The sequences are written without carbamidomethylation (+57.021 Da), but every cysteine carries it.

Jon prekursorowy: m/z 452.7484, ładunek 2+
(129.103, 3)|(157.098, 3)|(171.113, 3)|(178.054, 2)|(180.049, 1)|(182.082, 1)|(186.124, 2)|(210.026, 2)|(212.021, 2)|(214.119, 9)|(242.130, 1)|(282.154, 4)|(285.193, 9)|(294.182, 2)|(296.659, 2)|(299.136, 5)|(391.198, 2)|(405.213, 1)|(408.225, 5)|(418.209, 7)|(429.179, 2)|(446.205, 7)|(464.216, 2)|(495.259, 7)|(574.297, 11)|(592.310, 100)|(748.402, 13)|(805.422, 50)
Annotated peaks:
  129.103 a2+
  157.098 b2+
  186.124 a3+
  214.119 b3+
  294.182 y2+
  296.659 y5++
  299.136 internal PSN
  391.198 y3-NH3+
  408.225 y3+
  446.205 internal PSNF
  495.259 y4+
  574.297 y5-H2O+
  592.310 y5+
  748.402 y7+
  805.422 y8+
Proposed sequence: VGGVPSNFK
Reliability: near certain
Not ruled out: none in contention
Modified residues: none
Chemical formula: C41H65N11O12
Monoisotopic mass: 903.4814 Da
Intensity explained: 85%
Bonds covered: 7 of 8
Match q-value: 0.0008
Species: Homo sapiens
Peptide ends: one end was not made by the enzyme
Order not fixed by the main ion series: F8-K9

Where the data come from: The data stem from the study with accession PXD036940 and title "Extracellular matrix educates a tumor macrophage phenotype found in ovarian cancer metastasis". Derived from Homo sapiens. Recorded for this sample: clinical group: ovarian cancer metastasis; extract: ECM enrichment, urea solubilization, trypsin digest. Digest: trypsin. Analysis was carried out on Q Exactive.